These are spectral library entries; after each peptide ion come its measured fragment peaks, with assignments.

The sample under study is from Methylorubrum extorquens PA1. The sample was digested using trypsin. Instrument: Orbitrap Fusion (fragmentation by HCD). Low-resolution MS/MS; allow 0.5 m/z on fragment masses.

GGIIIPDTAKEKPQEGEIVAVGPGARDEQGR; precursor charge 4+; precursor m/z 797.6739
[143.22, 1]
[174.98, 1]
[199.13, 1]
[217.07, 2]
[228.03, 5] (b3+)
[230.07, 1]
[313.16, 3] (a4+)
[341.14, 15] (b4+)
[342.05, 1]
[345.09, 1]
[369.14, 1]
[387.04, 1]
[409.36, 1]
[426.25, 3] (a5+)
[427.25, 1]
[454.31, 2] (b5+)
[461.27, 1]
[513.40, 1]
[515.17, 2]
[606.54, 2]
[614.06, 2]
[620.85, 1]
[655.69, 3] (y19+++)
[656.61, 2]
[674.55, 1]
[680.17, 2]
[683.41, 3]
[684.64, 10]
[698.80, 1]
[712.90, 8] (y14++)
[718.50, 1]
[741.11, 2]
[770.51, 2]
[775.98, 2]
[776.99, 2]
[780.39, 2]
[782.16, 2]
[784.50, 2]
[788.80, 2]
[792.52, 2]
[806.02, 3] (y16++)
[819.47, 4]
[841.81, 5]
[842.58, 1]
[850.39, 2]
[879.92, 2]
[905.48, 1]
[906.44, 6]
[912.42, 100] (y26+++)
[913.33, 14]
[944.18, 2]
[950.06, 15] (y27+++)
[950.77, 3]
[974.38, 1]
[982.82, 13] (y19++)
[983.76, 3]
[987.80, 7] (y28+++)
[1006.62, 2]
[1047.34, 2] (y20++)
[1048.01, 1]
[1063.52, 2]
[1081.67, 3]
[1112.37, 2]
[1176.94, 1]
Estimated confidence: 99%

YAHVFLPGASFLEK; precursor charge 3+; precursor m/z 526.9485
[110.21, 6] (Imm-H)
[120.08, 15] (Imm-F)
[129.36, 8]
[147.21, 8] (y1+)
[155.07, 5]
[209.11, 8]
[233.18, 5]
[273.07, 4]
[276.13, 7] (y2+)
[295.65, 10]
[310.09, 5]
[313.05, 7]
[326.83, 5]
[343.62, 9]
[344.23, 14] (a3+)
[352.16, 17]
[366.75, 7]
[372.13, 16] (b3+)
[387.04, 4]
[389.24, 12] (y3+)
[411.36, 4]
[412.14, 5]
[415.67, 7]
[424.74, 100] (y8++)
[425.68, 7]
[432.21, 7]
[440.27, 4]
[442.89, 7]
[455.02, 4]
[460.31, 9]
[471.25, 18] (b4+)
[476.85, 4]
[481.42, 9] (y9++)
[483.20, 16]
[497.33, 5]
[498.48, 5]
[501.55, 5]
[502.25, 9]
[512.23, 5]
[536.38, 10] (y4+)
[537.13, 5]
[542.43, 4]
[568.27, 10]
[573.07, 15]
[590.41, 5]
[616.32, 10]
[618.46, 30] (b5+)
[619.39, 8] (b5+ isotope)
[623.44, 6] (y5+)
[632.31, 5]
[646.63, 7]
[694.40, 7] (y6+)
[697.16, 8]
[702.41, 5]
[703.66, 9]
[731.33, 32] (b6+)
[732.50, 5] (b6+ isotope)
[751.47, 45] (y7+)
[752.41, 14] (y7+ isotope)
[769.33, 7]
[848.60, 27] (y8+)
[886.44, 5]
[959.05, 4]
[971.75, 4]
Estimated confidence: 99%

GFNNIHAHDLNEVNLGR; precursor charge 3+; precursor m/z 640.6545
[120.15, 44] (Imm-F)
[129.13, 15]
[177.02, 76]
[185.10, 10]
[201.10, 15]
[209.12, 13]
[229.15, 10]
[272.12, 13]
[344.06, 12]
[345.24, 12]
[432.83, 14]
[446.34, 14] (b8++)
[459.35, 62] (y4+)
[460.29, 10] (y4+ isotope)
[480.70, 12]
[495.34, 24]
[501.37, 13]
[503.89, 53] (b9++)
[537.46, 11]
[546.37, 28] (b5+)
[551.65, 19]
[555.45, 12]
[558.37, 47] (y5+)
[559.28, 10] (y5+ isotope)
[560.30, 29] (b10++)
[566.19, 9]
[567.06, 11]
[568.15, 9]
[572.83, 17] (y15+++)
[584.05, 19] (y10++)
[588.61, 10]
[595.59, 12]
[601.62, 11]
[603.36, 11]
[608.57, 11] (b11-H2O++)
[617.32, 37] (b11++)
[619.67, 35] (y11++)
[622.05, 9] (y16+++)
[623.68, 14]
[629.25, 18]
[634.81, 52] (parent-H2O+++)
[673.11, 29] (b12-H2O++)
[674.19, 14]
[679.22, 23]
[682.06, 33] (b12++)
[687.29, 33]
[688.08, 60] (y12++)
[689.22, 11]
[693.41, 10]
[715.28, 15]
[720.50, 14]
[744.57, 17] (y13++)
[784.69, 9]
[793.37, 14]
[801.50, 73] (y7+)
[802.44, 24] (y7+ isotope)
[841.40, 15]
[850.09, 36]
[858.68, 100] (y15++)
[914.62, 14] (y8+)
[1029.71, 31] (y9+)
[1166.70, 31] (y10+)
[1167.64, 10] (y10+ isotope)
[1237.75, 13] (y11+)
Estimated confidence: 99%